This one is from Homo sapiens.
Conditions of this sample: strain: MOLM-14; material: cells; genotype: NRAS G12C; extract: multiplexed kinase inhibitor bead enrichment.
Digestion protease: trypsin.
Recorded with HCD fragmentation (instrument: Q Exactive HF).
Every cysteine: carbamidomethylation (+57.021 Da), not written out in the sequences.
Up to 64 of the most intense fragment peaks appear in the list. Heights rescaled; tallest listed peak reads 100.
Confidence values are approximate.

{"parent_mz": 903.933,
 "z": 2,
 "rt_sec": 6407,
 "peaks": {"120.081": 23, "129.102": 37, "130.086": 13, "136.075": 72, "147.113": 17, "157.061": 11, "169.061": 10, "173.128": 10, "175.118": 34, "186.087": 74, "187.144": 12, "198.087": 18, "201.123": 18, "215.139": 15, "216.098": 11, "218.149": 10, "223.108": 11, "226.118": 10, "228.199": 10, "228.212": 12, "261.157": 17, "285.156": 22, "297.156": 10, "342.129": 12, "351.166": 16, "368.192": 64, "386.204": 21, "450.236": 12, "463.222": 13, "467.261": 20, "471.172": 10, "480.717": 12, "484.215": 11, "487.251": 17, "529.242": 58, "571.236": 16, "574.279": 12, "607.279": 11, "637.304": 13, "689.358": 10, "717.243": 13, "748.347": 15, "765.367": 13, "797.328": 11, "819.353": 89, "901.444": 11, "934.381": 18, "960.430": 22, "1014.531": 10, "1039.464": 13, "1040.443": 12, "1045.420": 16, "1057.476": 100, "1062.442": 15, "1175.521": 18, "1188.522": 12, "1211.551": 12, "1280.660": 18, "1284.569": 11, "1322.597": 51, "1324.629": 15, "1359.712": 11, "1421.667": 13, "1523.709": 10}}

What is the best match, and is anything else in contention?
ANVTVFLQDPDEEMAK - 0.99

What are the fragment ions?
mz,ion
147.11,y1
218.15,y2
607.28,y5
819.35,y7
934.38,y8
1062.44,y9
1175.52,y10
1322.60,y11
1421.67,y12
186.09,b2
285.16,b3
386.20,b4
129.10,y1-18
130.09,y1-17
201.12,y2-17
1045.42,y9-17
169.06,b2-17
368.19,b4-18
467.26,b5-18
342.13,PDE internal
471.17,PDEE internal
120.08,imm(F)

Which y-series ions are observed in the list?
y1, y2, y5, y7, y8, y9, y10, y11 and y12.

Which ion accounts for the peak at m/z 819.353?
Peak at m/z 819.353, assigned y7: the last 7 residues (PDEEMAK), charge 1+.

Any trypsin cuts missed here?
Missed sites: 0.

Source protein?
G1/S-specific cyclin-E1 (CCNE1, P24864), residues 33 to 48.